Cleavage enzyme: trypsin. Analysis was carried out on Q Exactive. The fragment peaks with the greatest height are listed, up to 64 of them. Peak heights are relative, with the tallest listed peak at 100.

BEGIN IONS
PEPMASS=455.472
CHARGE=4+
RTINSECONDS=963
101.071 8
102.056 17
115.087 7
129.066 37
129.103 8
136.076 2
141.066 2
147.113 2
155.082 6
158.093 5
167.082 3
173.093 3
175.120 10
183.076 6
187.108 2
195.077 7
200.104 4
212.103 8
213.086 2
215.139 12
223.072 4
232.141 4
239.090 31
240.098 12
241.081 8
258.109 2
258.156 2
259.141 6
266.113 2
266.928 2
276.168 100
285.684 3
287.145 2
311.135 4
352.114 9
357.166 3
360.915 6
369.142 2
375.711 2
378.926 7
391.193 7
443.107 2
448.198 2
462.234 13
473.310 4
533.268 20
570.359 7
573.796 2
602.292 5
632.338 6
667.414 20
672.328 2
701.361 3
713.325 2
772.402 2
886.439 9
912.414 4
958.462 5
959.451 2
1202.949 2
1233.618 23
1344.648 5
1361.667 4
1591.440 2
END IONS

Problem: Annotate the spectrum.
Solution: 175.120 (y(1) +R), 276.168 (y(2) +T), 391.193 (y(3) +D), 462.234 (y(4) +A), 533.268 (y(5) +A), 632.338 (y(6) +V), 573.796 (y(10)++), 1233.618 (y(11) +S), 1361.667 (y(12) +Q), 258.109 (b(2) +EQ), 158.093 (y(1)-NH3), 258.156 (y(2)-H2O), 259.141 (y(2)-NH3), 1344.648 (y(12)-NH3), 672.328 (y(12)-H2O++), 240.098 (b(2)-H2O), 241.081 (b(2)-NH3), 369.142 (b(3)-H2O), 102.056 (a(1)), 200.104 (internal-AQ), 101.071 (Q immonium)

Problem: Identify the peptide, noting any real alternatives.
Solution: EQEAQSDRKDVAADTR - 99%

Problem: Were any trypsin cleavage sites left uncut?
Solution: Yes; the enzyme missed 2, after R8 and K9.